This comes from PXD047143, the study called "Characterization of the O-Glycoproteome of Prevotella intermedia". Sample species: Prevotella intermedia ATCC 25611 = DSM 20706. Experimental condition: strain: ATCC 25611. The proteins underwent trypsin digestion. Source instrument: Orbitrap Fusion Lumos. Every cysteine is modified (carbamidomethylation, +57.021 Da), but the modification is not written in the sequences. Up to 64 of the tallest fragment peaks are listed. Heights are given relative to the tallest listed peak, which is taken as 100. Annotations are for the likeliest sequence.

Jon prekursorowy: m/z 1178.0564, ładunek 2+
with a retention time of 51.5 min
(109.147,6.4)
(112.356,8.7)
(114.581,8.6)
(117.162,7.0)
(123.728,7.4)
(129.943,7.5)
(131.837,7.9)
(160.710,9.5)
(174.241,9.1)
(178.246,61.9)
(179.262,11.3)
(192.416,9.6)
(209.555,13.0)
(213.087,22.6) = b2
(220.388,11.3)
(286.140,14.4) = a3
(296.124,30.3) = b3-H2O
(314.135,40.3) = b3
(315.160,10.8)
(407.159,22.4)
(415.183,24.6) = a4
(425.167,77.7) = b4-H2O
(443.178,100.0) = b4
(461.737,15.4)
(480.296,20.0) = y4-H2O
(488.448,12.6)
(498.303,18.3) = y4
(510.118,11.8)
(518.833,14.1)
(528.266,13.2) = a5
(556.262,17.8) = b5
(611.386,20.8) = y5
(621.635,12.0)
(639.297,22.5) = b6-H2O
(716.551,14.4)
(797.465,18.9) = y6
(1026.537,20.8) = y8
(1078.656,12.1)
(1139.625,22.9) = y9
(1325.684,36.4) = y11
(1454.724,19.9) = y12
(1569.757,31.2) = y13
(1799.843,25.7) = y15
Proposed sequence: (+26.02)-EGTEITEDEGELNDWLHTIK
Certainty: 90%
Could also be: -
PTMs: an acetaldehyde adduct on the N-terminus | Monoisotopic mass: 2354.0914 Da | Mass error: +2.9 ppm | Explained intensity: 66% | Neutral mass: 2354.098 Da